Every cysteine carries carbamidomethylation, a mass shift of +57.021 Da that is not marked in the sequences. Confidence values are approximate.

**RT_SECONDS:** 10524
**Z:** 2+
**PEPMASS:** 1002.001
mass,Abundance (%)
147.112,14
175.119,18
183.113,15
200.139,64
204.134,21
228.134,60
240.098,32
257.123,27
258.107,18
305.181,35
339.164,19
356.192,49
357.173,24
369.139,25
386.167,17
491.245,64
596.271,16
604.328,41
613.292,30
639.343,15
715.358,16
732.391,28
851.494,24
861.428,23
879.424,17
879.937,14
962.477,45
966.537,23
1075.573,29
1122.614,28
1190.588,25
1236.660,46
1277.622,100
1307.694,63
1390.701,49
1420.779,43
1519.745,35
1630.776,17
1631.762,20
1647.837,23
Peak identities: 147.11 (y1 +K), 204.13 (y2 +G), 305.18 (y3 +T), 491.25 (y5 +GE), 604.33 (y6 +L), 732.39 (y7 +Q), 861.43 (y8 +E), 962.48 (y9 +T), 1190.59 (y11 +DL), 1277.62 (y12 +S), 1390.70 (y13 +I), 1519.75 (y14 +E), 228.13 (b2 +NL), 356.19 (b3 +Q), 613.29 (b5 +QE), 715.36 (y7-NH3), 1630.78 (y15-NH3), 879.42 (y16-H2O(2+)), 339.16 (b3-NH3), 596.27 (b5-NH3), 200.14 (a2), 240.10 (int QE-H2O), 257.12 (int QQ), 258.11 (int QE), 386.17 (int QQE)
ID: NLQQEISDLTEQLGETGK (50%); or NLQQEISDLTEQIGETGK (50%)
The sequence fits with Ile and with Leu.

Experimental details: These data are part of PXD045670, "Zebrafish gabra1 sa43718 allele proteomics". Organism: Danio rerio. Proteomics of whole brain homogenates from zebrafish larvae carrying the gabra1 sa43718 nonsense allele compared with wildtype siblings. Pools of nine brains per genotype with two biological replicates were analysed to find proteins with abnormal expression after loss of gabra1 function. Sample details: material: whole brain homogenate. Protein cleavage by trypsin. Note that the instrument was Q Exactive.